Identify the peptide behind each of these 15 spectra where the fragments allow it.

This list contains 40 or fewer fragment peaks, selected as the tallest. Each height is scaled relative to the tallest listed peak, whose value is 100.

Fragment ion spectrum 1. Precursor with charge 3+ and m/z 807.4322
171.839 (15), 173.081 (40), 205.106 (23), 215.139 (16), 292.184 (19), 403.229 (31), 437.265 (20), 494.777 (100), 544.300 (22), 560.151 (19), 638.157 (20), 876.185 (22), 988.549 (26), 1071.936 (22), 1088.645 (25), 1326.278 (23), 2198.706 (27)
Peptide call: TLLTDLMPGVEYVVTVTAERGR
Reliability: low
Fragment annotation: 215.139 is b2+; 494.777 is y9++; 544.300 is b5+; 988.549 is y9+

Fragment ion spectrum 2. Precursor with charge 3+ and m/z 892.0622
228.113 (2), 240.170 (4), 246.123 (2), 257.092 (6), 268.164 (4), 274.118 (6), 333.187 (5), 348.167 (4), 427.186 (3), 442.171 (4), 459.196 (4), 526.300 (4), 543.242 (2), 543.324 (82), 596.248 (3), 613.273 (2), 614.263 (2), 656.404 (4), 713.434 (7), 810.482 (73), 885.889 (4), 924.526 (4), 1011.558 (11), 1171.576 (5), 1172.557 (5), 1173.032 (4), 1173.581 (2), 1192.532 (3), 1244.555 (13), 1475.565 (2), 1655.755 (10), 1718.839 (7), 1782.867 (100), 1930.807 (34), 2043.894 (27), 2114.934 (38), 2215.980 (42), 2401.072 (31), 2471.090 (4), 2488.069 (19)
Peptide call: WSGQTAIC[Carbamidomethyl]DNGAGYC[Carbamidomethyl]SNPGIPIGTR and a sodium ion in place of a proton (+21.982 Da), position not fixed by the fragments
Reliability: fairly high
Fragment annotation: 246.123 is a2+; 268.164 is internal-PGI; 274.118 is b2+; 333.187 is y3+; 442.171 is b4-NH3+; 459.196 is b4+; 526.300 is y5-NH3+; 543.324 is y5+; 613.273 is b6-H2O+; 614.263 is b6-NH3+; 656.404 is y6+; 713.434 is y7+; 810.482 is y8+; 885.889 is y17++; 924.526 is y9+; 1011.558 is y10+; 1171.576 is y11+; 1192.532 is y23-NH3++; 1244.555 is y24++; 1930.807 is y18+; 2043.894 is y19+; 2114.934 is y20+; 2215.980 is y21+; 2401.072 is y23+; 2471.090 is y24-NH3+; 2488.069 is y24+

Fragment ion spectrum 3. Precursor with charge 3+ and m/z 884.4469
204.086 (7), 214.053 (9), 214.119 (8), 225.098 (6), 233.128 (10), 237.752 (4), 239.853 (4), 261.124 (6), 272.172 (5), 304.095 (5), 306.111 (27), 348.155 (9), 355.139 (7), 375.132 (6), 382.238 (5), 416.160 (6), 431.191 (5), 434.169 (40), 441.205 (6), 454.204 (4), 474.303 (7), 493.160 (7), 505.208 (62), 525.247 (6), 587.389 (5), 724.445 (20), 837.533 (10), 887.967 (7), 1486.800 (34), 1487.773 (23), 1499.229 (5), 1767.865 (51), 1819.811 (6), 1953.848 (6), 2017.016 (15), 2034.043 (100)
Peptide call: [Carbamidomethyl]-TM[Oxidation]QALPYSTVGNSNNYLHLSVLR
Reliability: low
Fragment annotation: 233.128 is internal-PY-CO; 261.124 is internal-PY; 306.111 is b2+; 348.155 is internal-PYS; 416.160 is b3-H2O+; 434.169 is b3+; 474.303 is y4+; 505.208 is b4+; 587.389 is y5+; 724.445 is y6+; 837.533 is y7+; 2017.016 is y18-NH3+; 2034.043 is y18+

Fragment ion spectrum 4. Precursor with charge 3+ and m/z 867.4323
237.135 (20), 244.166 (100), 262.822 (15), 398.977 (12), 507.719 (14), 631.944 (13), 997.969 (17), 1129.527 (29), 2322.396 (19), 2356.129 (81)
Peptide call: no peptide assigned

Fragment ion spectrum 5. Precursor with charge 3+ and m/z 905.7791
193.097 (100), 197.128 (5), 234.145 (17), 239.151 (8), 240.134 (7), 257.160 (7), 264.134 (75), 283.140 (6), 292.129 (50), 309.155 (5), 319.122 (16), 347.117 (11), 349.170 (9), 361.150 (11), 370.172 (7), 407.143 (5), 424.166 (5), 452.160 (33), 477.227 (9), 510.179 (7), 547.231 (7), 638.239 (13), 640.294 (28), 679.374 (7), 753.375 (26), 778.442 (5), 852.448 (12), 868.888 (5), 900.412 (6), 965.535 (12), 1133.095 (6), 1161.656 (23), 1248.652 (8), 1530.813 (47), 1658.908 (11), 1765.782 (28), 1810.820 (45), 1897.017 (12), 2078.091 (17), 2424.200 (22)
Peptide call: [Carbamidomethyl]-YAC[Carbamidomethyl]WYQQKPGQSPVLVIYQDSK
Reliability: medium
Fragment annotation: 193.097 is a1+; 197.128 is internal-PV; 234.145 is y2+; 257.160 is internal-QK; 264.134 is a2+; 283.140 is internal-PGQ; 292.129 is b2+; 319.122 is internal-C[Carbamidomethyl]W-CO; 347.117 is internal-C[Carbamidomethyl]W; 349.170 is y3+; 370.172 is internal-PGQS; 424.166 is a3+; 452.160 is b3+; 477.227 is y4+; 510.179 is internal-C[Carbamidomethyl]WY; 638.239 is b4+; 640.294 is y5+; 753.375 is y6+; 852.448 is y7+; 965.535 is y8+; 1161.656 is y10+; 1530.813 is y14+; 1658.908 is y15+; 1897.017 is y17-H2O+; 2078.091 is y18+; 2424.200 is y20+

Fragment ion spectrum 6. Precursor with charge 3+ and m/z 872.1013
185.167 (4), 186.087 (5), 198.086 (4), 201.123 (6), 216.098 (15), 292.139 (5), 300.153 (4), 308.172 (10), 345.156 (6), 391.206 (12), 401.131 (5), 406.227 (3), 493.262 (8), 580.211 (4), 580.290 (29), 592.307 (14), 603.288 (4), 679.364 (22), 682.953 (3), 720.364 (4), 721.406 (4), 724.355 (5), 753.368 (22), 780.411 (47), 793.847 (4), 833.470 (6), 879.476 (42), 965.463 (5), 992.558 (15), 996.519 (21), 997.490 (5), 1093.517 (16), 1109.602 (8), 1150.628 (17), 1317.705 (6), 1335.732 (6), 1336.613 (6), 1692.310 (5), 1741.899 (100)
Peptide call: RDTAM[Oxidation]FFAHWGQGTLVTVSSASTK
Reliability: fairly high
Explained intensity: 40%
Specificity: one end was not made by the enzyme
Fragment annotation: 406.227 is y4+; 493.262 is y5+; 580.290 is y6+; 679.364 is y7+; 780.411 is y8+; 879.476 is y9+; 992.558 is y10+; 1150.628 is y12+; 1317.705 is y14-H2O+; 1335.732 is y14+; 1336.613 is b11+

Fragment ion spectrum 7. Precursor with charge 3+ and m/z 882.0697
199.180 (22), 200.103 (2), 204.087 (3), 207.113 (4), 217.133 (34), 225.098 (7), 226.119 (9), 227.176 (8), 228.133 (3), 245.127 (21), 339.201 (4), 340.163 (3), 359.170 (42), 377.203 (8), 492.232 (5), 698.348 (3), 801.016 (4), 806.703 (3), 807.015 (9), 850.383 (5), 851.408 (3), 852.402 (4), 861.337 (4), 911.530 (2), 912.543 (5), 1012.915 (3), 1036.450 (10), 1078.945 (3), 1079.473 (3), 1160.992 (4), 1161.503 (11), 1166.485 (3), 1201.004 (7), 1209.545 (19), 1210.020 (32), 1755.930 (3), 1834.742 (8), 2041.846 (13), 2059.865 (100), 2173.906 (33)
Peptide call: LLPFNPQLFQNNC[Carbamidomethyl]GETEQDTEK plus a sodium ion in place of a proton (+21.982 Da), site not determined
Reliability: low
Fragment annotation: 199.180 is a2+; 217.133 is internal-PF-CO; 226.119 is internal-PQ; 227.176 is b2+; 245.127 is internal-PF; 339.201 is internal-PQL; 340.163 is internal-NPQ; 359.170 is internal-PFN; 377.203 is y3+; 492.232 is y4+; 850.383 is y7+; 861.337 is y14++; 1078.945 is y18-NH3++; 1160.992 is y19++; 1161.503 is y19++ isotope; 1201.004 is y20-NH3++; 1834.742 is y15+; 2041.846 is y17-H2O+; 2059.865 is y17+; 2173.906 is y18+

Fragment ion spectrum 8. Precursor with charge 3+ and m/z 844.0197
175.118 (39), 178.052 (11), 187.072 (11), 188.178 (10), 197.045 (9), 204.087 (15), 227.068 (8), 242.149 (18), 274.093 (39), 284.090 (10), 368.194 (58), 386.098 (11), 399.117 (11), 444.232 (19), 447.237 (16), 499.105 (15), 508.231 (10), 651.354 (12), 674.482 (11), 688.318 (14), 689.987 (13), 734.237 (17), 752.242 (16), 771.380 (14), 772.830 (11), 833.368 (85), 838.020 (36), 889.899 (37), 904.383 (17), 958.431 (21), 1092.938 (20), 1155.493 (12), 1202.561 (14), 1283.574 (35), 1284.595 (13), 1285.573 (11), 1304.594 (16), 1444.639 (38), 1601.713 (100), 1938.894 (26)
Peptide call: EN[Ammonia-loss]GDESHLPERDSLSEEDWM[Oxidation]R
Reliability: very low
Fragment annotation: 175.118 is y1+; 227.068 is b2+; 284.090 is b3+; 399.117 is b4+; 444.232 is y3-CH4SO+; 508.231 is y3+; 734.237 is b7-H2O+; 752.242 is b7+; 772.830 is b14-H2O++; 833.368 is y13++; 838.020 is precursor-H2O+++; 889.899 is y14++; 904.383 is y7-CH4SO+; 958.431 is y15++; 1601.713 is y13-CH4SO+; 1938.894 is y16-CH4SO+

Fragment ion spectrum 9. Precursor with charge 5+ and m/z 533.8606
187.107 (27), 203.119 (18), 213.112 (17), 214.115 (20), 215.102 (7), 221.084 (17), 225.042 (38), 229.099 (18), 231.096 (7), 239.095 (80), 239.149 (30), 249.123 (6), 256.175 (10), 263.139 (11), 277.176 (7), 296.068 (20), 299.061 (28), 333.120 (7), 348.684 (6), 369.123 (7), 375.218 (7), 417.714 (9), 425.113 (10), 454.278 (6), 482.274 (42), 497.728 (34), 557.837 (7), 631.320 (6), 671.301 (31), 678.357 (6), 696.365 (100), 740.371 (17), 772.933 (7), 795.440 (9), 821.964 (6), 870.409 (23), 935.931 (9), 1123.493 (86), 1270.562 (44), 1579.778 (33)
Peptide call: VRPEVDVMC[Carbamidomethyl]TAFHDNEETFLKK
Reliability: fairly high
Explained intensity: 31%
Specificity: one end was not made by the enzyme
Fragment annotation: 239.149 is b2-NH3+; 256.175 is b2+; 348.684 is b6++; 454.278 is a4+; 482.274 is b4+; 678.357 is b6-H2O+; 696.365 is b6+; 795.440 is b7+; 870.409 is y14++; 935.931 is y15++; 1579.778 is y13+

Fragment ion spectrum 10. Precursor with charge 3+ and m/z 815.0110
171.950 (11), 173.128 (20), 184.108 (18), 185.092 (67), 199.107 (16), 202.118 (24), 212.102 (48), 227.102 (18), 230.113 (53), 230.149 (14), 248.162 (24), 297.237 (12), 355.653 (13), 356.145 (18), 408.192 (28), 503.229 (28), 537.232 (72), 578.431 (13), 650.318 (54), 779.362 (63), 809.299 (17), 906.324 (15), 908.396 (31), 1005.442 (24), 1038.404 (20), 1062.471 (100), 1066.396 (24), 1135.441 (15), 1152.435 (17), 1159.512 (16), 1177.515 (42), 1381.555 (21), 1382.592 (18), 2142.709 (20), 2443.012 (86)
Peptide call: [Carbamidomethyl]-ATFGC[Carbamidomethyl]HDGYSLDGPEEIEC[Carbamidomethyl]TK
Reliability: medium
Fragment annotation: 199.107 is internal-PE-CO; 202.118 is a2+; 212.102 is b2-H2O+; 227.102 is internal-PE; 230.113 is b2+; 230.149 is y2-H2O+; 248.162 is y2+; 356.145 is internal-PEE; 408.192 is y3+; 503.229 is y8++; 537.232 is y4+; 650.318 is y5+; 779.362 is y6+; 908.396 is y7+; 1005.442 is y8+; 1038.404 is a9+; 1062.471 is y9+; 1066.396 is b9+; 1135.441 is b10-H2O+; 1159.512 is y10-H2O+; 1177.515 is y10+; 1381.555 is b12+; 2443.012 is precursor+

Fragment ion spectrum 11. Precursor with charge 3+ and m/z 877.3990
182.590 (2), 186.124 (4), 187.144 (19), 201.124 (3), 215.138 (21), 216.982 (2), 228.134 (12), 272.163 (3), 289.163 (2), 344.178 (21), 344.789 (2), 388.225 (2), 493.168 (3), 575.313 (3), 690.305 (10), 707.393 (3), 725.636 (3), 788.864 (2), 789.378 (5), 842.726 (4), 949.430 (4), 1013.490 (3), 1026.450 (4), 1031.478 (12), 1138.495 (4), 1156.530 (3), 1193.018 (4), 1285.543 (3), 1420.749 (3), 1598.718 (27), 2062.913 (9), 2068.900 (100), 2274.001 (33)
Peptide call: unknown

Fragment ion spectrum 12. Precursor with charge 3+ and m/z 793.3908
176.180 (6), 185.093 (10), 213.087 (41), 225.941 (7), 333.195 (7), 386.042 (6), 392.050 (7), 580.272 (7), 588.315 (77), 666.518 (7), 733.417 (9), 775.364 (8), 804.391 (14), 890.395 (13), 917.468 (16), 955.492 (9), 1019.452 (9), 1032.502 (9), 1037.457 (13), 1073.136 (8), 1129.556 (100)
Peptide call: PSSIFQDDFVIPDISEPGTWK
Reliability: high
Explained intensity: 83%
Specificity: one end was not made by the enzyme
Fragment annotation: 185.093 is b2+; 213.087 is internal-PD; 333.195 is y2+; 588.315 is y5+; 775.364 is b7+; 804.391 is y7+; 890.395 is b8+; 917.468 is y8+; 1019.452 is b9-H2O+; 1032.502 is y9+; 1037.457 is b9+; 1129.556 is y10+

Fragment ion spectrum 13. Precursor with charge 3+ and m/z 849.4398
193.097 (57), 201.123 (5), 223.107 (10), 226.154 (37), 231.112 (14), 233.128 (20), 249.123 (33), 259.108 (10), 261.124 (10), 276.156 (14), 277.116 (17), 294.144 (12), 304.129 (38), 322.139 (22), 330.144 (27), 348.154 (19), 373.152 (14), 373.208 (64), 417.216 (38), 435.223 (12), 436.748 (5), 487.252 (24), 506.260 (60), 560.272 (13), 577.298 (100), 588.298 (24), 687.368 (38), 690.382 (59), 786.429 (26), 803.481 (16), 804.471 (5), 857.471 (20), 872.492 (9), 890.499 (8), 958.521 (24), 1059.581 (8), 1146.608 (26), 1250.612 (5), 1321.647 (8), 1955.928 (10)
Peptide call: [Carbamidomethyl]-YTIAALLSPYSYSTTAVVTNPKE
Reliability: medium
Fragment annotation: 193.097 is a1+; 201.123 is internal-LS; 226.154 is internal-PK; 233.128 is internal-PY-CO; 261.124 is internal-PY; 276.156 is y2+; 294.144 is a2+; 304.129 is b2-H2O+; 322.139 is b2+; 330.144 is internal-SPY-H2O; 348.154 is internal-SPY; 373.208 is y3+; 417.216 is b3-H2O+; 435.223 is b3+; 487.252 is y4+; 506.260 is b4+; 577.298 is b5+; 588.298 is y5+; 687.368 is y6+; 690.382 is b6+; 786.429 is y7+; 857.471 is y8+; 872.492 is b8-H2O+; 890.499 is b8+; 958.521 is y9+; 1146.608 is y11+

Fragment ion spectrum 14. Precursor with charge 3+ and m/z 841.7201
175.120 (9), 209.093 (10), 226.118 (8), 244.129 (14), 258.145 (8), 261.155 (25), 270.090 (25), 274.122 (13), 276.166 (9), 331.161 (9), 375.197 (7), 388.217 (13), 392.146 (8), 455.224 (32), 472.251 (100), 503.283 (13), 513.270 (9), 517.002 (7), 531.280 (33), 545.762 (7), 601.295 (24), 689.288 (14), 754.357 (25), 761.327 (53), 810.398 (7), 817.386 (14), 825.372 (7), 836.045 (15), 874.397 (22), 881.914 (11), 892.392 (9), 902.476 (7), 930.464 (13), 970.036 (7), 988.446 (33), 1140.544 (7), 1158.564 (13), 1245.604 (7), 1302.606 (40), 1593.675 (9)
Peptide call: KD[Dehydrated]SSLC[Carbamidomethyl]KLC[Carbamidomethyl]M[Oxidation]GSGLNLC[Carbamidomethyl]EPNNK
Reliability: low
Alternative assignments: KDSS[Dehydrated]LC[Carbamidomethyl]KLC[Carbamidomethyl]M[Oxidation]GSGLNLC[Carbamidomethyl]EPNNK (very low)
Fragment annotation for the first candidate: 209.093 is b2-NH3+; 226.118 is b2+; 244.129 is y2-NH3+; 258.145 is internal-SGL; 261.155 is y2+; 274.122 is internal-LC[Carbamidomethyl]; 375.197 is y3+; 455.224 is y4-NH3+; 472.251 is y4+; 513.270 is b5+; 601.295 is y5+; 761.327 is y6+; 825.372 is b15++; 836.045 is precursor-NH3+++; 874.397 is y7+; 881.914 is b16++; 988.446 is y8+; 1140.544 is y10-H2O+; 1158.564 is y10+; 1302.606 is y12+

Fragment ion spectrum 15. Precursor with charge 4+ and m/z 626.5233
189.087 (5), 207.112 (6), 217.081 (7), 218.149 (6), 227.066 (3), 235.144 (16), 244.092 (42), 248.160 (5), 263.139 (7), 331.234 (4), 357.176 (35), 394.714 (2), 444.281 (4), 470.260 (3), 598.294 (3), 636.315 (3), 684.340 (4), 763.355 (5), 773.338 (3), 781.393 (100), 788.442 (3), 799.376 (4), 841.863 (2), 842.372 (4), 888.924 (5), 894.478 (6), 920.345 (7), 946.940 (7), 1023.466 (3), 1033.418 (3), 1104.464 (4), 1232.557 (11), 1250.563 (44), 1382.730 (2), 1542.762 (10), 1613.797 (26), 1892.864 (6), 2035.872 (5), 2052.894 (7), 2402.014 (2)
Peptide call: TDSFC[Carbamidomethyl]PLHC[Carbamidomethyl]PAH[Carbamidomethyl]SHYSIC[Carbamidomethyl]TR
Reliability: very low
Fragment annotation: 189.087 is a2+; 217.081 is b2+; 636.315 is y5+; 773.338 is y12++; 799.376 is y6+; 841.863 is y13++; 946.940 is y15++; 1023.466 is y8+; 1892.864 is y15+; 2035.872 is y16-NH3+; 2052.894 is y16+; 2402.014 is y19+

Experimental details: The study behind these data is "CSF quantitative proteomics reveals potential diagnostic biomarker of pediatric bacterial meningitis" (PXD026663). This one is from Homo sapiens. CSF 50 ul, RapigestSF denaturation, DTT reduction, IAM alkylation, overnight trypsin digestion, desalting; nanoLC (EASY-nLC 1000) Q Exactive Plus, 120 min gradient, DDA HCD. Digest: trypsin. Processing: isotope clusters collapsed and converted to charge 1; other peaks left as measured.